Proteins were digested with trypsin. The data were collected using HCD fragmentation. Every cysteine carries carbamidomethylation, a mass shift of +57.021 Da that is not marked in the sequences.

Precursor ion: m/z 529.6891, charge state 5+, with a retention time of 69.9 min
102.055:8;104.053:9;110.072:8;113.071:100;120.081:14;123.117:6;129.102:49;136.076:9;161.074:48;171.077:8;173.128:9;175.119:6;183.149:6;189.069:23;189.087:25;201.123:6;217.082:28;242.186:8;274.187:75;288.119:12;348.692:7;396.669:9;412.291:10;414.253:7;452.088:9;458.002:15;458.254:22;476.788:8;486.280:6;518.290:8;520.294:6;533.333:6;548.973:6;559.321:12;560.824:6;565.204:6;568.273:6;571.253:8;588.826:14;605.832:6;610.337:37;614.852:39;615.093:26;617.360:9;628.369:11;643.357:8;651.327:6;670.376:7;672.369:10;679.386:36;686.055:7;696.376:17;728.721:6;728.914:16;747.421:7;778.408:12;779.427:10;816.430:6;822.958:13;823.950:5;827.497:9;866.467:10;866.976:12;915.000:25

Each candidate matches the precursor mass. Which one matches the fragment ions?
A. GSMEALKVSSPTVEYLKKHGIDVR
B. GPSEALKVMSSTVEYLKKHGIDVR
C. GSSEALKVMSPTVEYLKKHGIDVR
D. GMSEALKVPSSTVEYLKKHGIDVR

D; GMSEALKVPSSTVEYLKKHGIDVR. Matched ions (b and y): 18 for A, 15 for B, 12 for C and 22 for D.

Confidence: very strong
Labelled peaks: 102.055 immonium E, 104.053 immonium M, 110.072 immonium H, 136.076 immonium Y, 161.074 a2, 171.077 int ST-H2O, 173.128 int TV-CO, 175.119 y1, 189.069 b2, 189.087 int ST, 201.123 int TV, 217.082 int SE, 242.186 int LK, 274.187 y2, 288.119 int SEA, 348.692 y6++, 412.291 int ALKV, 476.788 y8++, 486.280 y12+++, 533.333 y9++, 548.973 y14+++, 559.321 y5, 571.253 b6-H2O, 610.337 y16+++, 614.852 y10++, 643.357 y17+++, 670.376 y11-H2O++, 679.386 y11++, 686.055 y18+++, 696.376 y6, 728.914 y12++, 747.421 y20+++, 779.427 y13++, 816.430 b8, 822.958 y14++, 866.467 y15++, 866.976 y15++ isotope, 915.000 y16++